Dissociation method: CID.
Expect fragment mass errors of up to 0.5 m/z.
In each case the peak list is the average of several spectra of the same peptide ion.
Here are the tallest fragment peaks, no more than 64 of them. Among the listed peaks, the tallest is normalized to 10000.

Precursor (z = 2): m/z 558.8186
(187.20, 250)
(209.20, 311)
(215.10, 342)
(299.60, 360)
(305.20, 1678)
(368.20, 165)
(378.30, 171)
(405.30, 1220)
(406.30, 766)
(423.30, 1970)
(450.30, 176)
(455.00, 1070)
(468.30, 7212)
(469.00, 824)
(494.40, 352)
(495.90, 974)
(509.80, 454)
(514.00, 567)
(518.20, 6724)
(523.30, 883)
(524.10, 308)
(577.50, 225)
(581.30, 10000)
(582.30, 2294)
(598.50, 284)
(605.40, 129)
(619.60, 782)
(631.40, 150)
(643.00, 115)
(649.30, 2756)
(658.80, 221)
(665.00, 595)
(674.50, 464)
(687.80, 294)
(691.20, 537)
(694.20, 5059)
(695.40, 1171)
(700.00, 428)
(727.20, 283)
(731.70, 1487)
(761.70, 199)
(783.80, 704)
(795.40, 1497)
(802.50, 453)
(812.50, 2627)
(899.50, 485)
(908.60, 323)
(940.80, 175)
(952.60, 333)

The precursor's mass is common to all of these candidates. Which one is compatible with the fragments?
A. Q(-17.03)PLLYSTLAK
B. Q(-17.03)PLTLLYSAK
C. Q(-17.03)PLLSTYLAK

B

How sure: very strong
Labelled peaks: b2 at 209.20 | y3 or b3-NH3 at 305.20 | b4-H2O at 405.30 | b4 at 423.30 | y8++ at 455.00 | y4 at 468.30 | y5 at 581.30 | y5 13C at 582.30 | b6-H2O at 631.40 | b6 at 649.30 | y6 at 694.20 | y7 or b7-NH3 at 795.40 | b7 at 812.50 | b8 at 899.50 | y8 at 908.60 | b9-H2O at 952.60